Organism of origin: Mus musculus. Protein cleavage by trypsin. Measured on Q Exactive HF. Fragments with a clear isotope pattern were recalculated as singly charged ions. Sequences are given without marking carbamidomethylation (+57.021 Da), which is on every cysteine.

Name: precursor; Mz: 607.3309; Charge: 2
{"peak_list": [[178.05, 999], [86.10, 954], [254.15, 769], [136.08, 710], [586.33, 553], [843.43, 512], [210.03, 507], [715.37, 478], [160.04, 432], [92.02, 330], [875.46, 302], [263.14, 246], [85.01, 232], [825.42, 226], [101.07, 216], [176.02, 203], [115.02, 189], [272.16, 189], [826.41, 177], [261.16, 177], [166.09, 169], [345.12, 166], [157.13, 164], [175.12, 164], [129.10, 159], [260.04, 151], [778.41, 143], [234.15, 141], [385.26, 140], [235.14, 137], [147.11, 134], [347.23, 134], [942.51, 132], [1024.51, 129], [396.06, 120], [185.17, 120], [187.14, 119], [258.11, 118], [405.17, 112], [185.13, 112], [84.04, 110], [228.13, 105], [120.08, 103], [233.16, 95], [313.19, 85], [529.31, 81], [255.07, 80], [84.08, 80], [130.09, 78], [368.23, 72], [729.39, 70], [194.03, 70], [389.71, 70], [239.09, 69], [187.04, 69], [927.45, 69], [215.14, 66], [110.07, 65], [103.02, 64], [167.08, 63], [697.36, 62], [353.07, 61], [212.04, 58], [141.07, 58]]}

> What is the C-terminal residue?
Arginine [R].

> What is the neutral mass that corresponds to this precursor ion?
Multiplying (m/z − 1.00728) by 2 gives a neutral mass of 1212.647 Da.

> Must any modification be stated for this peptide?
The answer is no.

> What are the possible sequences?
GTLVQEGGSPIR
Confidence: 99%

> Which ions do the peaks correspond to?
- y1+ +R, 175.12
- y3+ +PI, 385.26
- y5+ +GS, 529.31
- y6+ +G, 586.33
- y7+ +E, 715.37
- y8+ +Q, 843.43
- y9+ +V, 942.51
- b3+ +GTL, 272.16
- y3-NH3+, 368.23
- y7-H2O+, 697.36
- y8-H2O+, 825.42
- y8-NH3+, 826.41
- b2-H2O+, 141.07
- b3-H2O+, 254.15
- imm E-H2O, 84.04
- imm L/I, 86.10
- imm Q, 101.07

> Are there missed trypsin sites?
There are none.